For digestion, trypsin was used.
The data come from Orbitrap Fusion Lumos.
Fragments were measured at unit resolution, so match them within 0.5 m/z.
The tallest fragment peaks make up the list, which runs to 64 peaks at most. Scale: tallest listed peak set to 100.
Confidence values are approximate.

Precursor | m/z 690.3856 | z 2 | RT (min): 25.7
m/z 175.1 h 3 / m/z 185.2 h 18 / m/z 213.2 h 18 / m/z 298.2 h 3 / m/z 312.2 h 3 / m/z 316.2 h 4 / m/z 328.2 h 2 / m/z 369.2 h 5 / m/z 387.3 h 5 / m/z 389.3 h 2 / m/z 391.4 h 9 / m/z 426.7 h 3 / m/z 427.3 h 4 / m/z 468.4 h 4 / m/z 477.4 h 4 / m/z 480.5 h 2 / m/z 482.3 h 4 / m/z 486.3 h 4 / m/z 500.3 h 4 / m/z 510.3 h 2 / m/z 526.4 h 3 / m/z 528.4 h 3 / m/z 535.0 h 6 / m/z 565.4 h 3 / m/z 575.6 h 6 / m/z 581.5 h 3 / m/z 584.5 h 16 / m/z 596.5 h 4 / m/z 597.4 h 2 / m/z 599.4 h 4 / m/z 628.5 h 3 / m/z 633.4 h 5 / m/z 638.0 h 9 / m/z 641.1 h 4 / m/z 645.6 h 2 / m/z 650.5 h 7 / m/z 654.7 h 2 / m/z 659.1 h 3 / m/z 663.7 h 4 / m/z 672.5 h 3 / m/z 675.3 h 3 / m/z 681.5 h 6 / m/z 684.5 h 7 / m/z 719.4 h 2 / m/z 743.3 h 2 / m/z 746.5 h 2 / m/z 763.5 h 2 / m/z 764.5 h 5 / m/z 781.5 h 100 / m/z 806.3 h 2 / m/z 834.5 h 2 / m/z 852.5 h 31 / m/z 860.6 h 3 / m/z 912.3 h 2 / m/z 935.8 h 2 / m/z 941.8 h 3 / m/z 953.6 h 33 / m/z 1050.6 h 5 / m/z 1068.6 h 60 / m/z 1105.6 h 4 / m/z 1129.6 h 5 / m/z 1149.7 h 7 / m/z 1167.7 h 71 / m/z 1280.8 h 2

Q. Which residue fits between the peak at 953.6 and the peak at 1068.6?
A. They sit 115.0 apart, and that matches aspartate (D) (residue mass 115.0).

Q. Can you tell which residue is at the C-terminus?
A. Arginine (R).

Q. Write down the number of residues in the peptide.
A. Its length is 13 residues.

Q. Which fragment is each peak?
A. y1 at 175.1; y3 at 389.3; y4 at 526.4; y6 at 684.5; y7 at 781.5; y7²⁺ at 391.4; y8 at 852.5; y9 at 953.6; y9²⁺ at 477.4; y10 at 1068.6; y11 at 1167.7; y11²⁺ at 584.5; y12 at 1280.8; b2 at 213.2; b3 at 312.2; b4 at 427.3; b5 at 528.4; b6 at 599.4; y5-H2O at 565.4; y7-H2O at 763.5; y7-NH3 at 764.5; y8-H2O at 834.5; y10-H2O at 1050.6; y11-H2O at 1149.7; b5-H2O at 510.3; a2 at 185.2; a5 at 500.3; p-H2O²⁺ at 681.5

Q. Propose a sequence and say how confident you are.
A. VIVDTAPTGHTLR
Conf.: 0.99

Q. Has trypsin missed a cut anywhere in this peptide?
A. None.

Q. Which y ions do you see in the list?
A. y1, y3, y4, y6, y7, y8, y9, y10, y11 and y12.

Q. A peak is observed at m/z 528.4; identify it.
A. The ion b5 gives the peak at m/z 528.4; it corresponds to the first 5 residues (VIVDT), charge 1+.

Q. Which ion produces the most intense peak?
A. That peak, m/z 781.5, is y7: the last 7 residues (PTGHTLR), charge 1+.